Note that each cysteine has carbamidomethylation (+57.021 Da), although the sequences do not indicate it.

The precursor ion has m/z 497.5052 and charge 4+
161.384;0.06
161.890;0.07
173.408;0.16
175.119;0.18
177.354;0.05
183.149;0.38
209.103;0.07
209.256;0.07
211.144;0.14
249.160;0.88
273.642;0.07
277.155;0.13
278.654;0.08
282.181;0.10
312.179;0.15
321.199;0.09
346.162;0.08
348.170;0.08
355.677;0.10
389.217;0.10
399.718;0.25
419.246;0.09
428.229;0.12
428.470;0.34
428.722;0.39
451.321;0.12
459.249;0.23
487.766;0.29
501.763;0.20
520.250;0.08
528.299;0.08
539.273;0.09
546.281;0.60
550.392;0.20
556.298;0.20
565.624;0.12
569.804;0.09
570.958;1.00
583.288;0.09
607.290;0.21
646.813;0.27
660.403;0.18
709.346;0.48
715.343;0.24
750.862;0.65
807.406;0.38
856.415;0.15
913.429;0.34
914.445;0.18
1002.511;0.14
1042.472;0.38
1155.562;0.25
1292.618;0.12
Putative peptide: IYPIAHHLEGFYSFHR
Match probability: 99%
Could also be: none found
Mods: none
Monoisotopic mass: 1985.9901 Da
Mass error: +0.8 ppm
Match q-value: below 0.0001
Protein's organism: Ferrimicrobium acidiphilum
Measured neutral mass: 1985.992 Da
Termini: one end was not made by the enzyme
Peak labels:
175.12 → y1
312.18 → y2
459.25 → y3
546.28 → y4
273.64 → y4(2+)
709.35 → y5
856.42 → y6
913.43 → y7
1042.47 → y8
1155.56 → y9
1292.62 → y10
646.81 → y10(2+)
715.34 → y11(2+)
750.86 → y12(2+)
807.41 → y13(2+)
570.96 → y14(3+)
428.47 → y14(4+)
277.16 → b2
249.16 → a2
183.15 → int PI-28
209.10 → int AH
211.14 → int PI
282.18 → int PIA
346.16 → int AHH
556.30 → int PIAHH
428.72 → y14(4+) iso1

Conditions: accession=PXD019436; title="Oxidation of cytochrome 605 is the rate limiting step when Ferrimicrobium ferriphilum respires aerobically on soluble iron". The sample material stems from Ferrimicrobium acidiphilum DSM 19497. The sample: strain: DSM 19497; material: cells. The peptides result from digestion with trypsin. Instrument and fragmentation method: Orbitrap Fusion, HCD.